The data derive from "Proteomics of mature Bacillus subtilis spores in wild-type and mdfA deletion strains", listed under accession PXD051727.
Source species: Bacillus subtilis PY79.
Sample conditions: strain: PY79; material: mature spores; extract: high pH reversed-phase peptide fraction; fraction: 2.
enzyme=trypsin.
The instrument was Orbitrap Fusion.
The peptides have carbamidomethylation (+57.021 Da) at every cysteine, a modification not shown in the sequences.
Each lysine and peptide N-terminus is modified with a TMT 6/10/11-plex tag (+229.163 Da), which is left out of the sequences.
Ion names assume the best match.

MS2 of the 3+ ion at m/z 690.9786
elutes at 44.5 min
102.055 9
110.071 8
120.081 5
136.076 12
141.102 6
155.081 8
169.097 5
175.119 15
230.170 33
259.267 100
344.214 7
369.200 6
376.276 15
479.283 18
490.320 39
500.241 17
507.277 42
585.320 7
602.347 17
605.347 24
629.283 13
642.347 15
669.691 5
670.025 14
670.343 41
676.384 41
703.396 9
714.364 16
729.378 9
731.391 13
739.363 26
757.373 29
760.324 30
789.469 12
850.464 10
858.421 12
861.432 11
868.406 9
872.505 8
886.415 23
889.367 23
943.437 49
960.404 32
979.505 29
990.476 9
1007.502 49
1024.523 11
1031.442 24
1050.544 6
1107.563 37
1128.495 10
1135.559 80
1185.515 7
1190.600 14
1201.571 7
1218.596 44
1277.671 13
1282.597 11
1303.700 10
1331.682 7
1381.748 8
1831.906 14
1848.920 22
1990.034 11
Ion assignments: immonium E at 102.055 | immonium H at 110.071 | immonium Y at 136.076 | y1 at 175.119 | whole tag at 230.170 | b2 at 344.214 | y3 at 369.200 | a3 at 479.283 | y4 at 500.241 | b3 at 507.277 | y5 at 629.283 | a4 at 642.347 | b4 at 670.343 | a5 at 729.378 | b5-18 at 739.363 | b5 at 757.373 | y6 at 760.324 | a6 at 858.421 | b6-18 at 868.406 | b6 at 886.415 | y7 at 889.367 | b7 at 943.437 | y8 at 960.404 | y9 at 1031.442 | y10 at 1128.495 | y11 at 1185.515
Top candidate: GGYYSEGPAAEMEMGHR, 99%
Molecular formula: C85[13C]4H132N23[15N]O29S2
Theoretical neutral mass: 2069.9138 Da
Error: +0.1 ppm
Bonds covered: 14 of 16
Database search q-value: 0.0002
Protein: FMN-dependent NADH:quinone oxidoreductase 2 (azoR2, O32224)
Protein positions: 148-164
Protein's organism: Bacillus subtilis
Precursor neutral mass: 2069.914 Da
Probably mixed in: TRDEFEQM[+15.9949]IADNK, 3+, precursor 691.02. Ions: y1 at 376.276 | y2 at 490.320 | b3 at 602.347 | y3 at 605.347 | y4 at 676.384 | b4 at 731.391 | y5 at 789.469 | b6 at 1007.502 | b7 at 1135.559 | b8 at 1282.597